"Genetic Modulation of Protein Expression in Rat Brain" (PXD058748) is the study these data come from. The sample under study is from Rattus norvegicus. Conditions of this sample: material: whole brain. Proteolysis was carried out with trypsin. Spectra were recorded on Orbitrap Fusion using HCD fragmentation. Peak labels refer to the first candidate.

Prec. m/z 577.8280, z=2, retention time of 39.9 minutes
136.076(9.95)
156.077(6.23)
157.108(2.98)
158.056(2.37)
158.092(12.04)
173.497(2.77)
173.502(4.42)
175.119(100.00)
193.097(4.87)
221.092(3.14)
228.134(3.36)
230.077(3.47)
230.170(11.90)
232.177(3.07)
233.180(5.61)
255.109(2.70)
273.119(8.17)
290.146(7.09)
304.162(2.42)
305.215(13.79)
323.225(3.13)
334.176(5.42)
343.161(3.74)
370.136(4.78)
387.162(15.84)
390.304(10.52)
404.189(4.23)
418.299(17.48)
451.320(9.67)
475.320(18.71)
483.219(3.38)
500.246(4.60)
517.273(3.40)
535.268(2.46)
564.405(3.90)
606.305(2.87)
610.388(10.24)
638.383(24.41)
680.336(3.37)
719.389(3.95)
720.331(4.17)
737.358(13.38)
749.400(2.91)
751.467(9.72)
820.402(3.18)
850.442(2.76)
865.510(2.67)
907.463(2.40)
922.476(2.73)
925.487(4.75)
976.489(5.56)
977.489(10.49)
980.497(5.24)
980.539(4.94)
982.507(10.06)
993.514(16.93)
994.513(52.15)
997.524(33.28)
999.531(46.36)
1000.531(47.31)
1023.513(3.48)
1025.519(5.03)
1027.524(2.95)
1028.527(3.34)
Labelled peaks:
175.119 y1+
638.383 b3+
475.320 b2+
418.299 b1+
387.162 y3-NH3+
305.215 intact tag
737.358 y6+
158.092 y1-NH3+
390.304 a1+
610.388 a3+
136.076 Imm-Y
751.467 b4+
273.119 y2-NH3+
290.146 y2+
334.176 int(GYL)
980.539 b6+
193.097 int(GY-CO)
500.246 y4-NH3+
404.189 y3+
720.331 y6-NH3+
343.161 int(LND)
230.077 int(ND)
517.273 y4+
680.336 y5+
228.134 int(LN)
221.092 int(GY)
157.108 y1-H2O+
865.510 b5+
Call: [+304.2071]-IGYLNDR 99%
Modifications: a TMTpro tag on the N-terminus; Bonds covered: 6 of 6; Protein match: 5'-nucleotidase (Nt5c3a, A6K120); Protein positions: 292-298; Neutral mass: 1153.641 Da; Stretches of unproven order: none